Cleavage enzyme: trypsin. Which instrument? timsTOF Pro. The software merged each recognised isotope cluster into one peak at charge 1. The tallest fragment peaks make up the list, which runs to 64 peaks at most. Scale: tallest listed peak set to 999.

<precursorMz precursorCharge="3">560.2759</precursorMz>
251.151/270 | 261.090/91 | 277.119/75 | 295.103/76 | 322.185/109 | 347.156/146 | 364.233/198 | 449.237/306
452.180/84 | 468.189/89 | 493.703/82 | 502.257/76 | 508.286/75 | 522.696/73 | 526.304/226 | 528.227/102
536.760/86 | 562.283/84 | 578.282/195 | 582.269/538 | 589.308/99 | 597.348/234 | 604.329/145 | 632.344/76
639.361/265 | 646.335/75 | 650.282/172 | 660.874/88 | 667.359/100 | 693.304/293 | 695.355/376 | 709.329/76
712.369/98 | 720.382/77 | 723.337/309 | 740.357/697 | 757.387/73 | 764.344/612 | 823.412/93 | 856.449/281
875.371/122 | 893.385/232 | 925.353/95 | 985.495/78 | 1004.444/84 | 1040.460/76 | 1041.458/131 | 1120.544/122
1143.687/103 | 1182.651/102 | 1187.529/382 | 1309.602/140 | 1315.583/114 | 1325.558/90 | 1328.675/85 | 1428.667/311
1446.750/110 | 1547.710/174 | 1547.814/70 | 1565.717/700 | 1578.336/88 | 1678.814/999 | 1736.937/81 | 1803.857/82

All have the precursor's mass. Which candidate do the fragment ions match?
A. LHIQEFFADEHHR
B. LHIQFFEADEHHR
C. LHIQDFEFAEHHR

(B)

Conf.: very strong
Peak assignments: 251.151 -> b2 | 347.156 -> y5++ | 364.233 -> b3 | 449.237 -> y3 | 578.282 -> y4 | 639.361 -> b5 | 693.304 -> y5 | 764.344 -> y6 | 875.371 -> y7-H2O | 893.385 -> y7 | 1040.460 -> y8 | 1187.529 -> y9 | 1315.583 -> y10 | 1428.667 -> y11 | 1547.710 -> y12-H2O | 1565.717 -> y12 | 1678.814 -> precursor